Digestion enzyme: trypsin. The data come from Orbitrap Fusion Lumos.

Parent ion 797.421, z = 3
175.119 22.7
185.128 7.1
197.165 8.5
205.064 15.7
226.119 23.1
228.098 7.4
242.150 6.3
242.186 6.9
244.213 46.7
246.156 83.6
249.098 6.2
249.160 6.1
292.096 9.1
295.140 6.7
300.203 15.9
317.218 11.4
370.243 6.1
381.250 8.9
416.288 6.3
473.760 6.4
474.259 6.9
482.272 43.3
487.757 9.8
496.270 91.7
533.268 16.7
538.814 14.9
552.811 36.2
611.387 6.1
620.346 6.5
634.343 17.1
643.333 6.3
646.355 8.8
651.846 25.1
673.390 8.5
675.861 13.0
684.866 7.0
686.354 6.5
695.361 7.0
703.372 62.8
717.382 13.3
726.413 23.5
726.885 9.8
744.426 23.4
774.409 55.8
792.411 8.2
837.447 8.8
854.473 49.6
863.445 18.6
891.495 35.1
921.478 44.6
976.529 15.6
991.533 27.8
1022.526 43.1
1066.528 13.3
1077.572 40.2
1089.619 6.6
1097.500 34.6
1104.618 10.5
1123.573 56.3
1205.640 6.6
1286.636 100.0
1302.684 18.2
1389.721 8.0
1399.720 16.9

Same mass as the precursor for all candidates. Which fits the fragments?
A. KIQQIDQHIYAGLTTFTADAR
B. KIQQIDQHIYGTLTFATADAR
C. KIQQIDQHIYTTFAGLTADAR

Result: C, KIQQIDQHIYTTFAGLTADAR. Matched b and y fragment ions: 16 for A, 16 for B and 22 for C.

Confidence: 0.99
Fragment matches: y1 (175.119), internal-IQ (242.150), b2 (242.186), y2 (246.156), b3 (370.243), b8-NH3 2+ (487.757), b8 2+ (496.270), y5 (533.268), b9 2+ (552.811), b5 (611.387), b10 2+ (634.343), y6 (646.355), b11-H2O 2+ (675.861), b11 2+ (684.866), y7 (703.372), b6 (726.413), y8 (774.409), b7-NH3 (837.447), b7 (854.473), y9 (921.478), b8 (991.533), y10 (1022.526), y19-NH3 2+ (1066.528), b9 (1104.618), y11 (1123.573), y12 (1286.636), y13 (1399.720)